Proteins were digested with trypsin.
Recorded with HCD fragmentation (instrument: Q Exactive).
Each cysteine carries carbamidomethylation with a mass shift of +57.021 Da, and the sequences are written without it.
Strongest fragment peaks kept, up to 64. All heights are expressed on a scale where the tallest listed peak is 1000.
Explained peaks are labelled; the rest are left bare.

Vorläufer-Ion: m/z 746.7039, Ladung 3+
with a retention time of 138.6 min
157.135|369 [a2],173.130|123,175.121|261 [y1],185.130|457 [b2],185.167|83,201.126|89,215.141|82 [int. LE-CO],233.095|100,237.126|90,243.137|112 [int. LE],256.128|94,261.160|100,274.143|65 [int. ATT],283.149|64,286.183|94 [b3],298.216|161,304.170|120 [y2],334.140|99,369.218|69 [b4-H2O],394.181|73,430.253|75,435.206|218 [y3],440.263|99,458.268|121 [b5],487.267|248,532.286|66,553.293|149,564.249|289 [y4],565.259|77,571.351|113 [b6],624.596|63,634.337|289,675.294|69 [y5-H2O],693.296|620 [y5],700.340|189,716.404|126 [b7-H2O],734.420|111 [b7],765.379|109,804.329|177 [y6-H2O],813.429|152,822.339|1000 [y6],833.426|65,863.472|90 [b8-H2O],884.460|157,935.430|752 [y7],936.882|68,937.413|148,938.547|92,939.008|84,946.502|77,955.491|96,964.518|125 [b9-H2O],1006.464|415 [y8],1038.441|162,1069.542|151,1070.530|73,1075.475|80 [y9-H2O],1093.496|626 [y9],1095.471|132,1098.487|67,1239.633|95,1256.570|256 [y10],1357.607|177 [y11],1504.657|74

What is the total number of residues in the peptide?
It has 19 residues.

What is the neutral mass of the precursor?
2237.090 Da, found by subtracting 1.00728 from the m/z and multiplying the difference by 3.

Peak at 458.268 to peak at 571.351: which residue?
Observed difference: 113.083. Matching residue: leucine or isoleucine (L/I). Residue mass: 113.084.

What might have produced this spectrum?
LATTALYFTYSALEEEMER
Match confidence: high

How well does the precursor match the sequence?
The m/z calculates to 746.6927, so the error is +15.0 ppm.

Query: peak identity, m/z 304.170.
Peak m/z 304.170 -> y2: the last 2 residues (ER), charge 1+.